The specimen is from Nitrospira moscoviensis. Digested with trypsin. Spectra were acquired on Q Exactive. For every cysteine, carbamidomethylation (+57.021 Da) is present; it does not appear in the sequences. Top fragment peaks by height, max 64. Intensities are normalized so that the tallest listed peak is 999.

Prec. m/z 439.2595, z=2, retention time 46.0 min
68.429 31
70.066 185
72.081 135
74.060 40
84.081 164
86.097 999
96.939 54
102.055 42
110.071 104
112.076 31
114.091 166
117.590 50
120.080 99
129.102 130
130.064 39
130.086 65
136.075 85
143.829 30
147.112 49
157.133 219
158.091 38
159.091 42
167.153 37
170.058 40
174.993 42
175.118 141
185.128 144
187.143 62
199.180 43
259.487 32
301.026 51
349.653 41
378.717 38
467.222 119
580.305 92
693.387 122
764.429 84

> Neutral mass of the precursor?
Computed: 876.504 Da. Method: (m/z − 1.00728) × 2.

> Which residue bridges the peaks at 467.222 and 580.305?
The interval measures 113.083 and matches leucine or isoleucine (L/I), residue mass 113.084.

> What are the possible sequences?
LALLYER (prob. 0.99)

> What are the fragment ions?
175.118 y1, 467.222 y3, 580.305 y4, 693.387 y5, 764.429 y6, 185.128 b2, 158.091 y1-17, 157.133 a2, 86.097 imm(L/I), 102.055 imm(E), 136.075 imm(Y)

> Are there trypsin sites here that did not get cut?
Count: 0.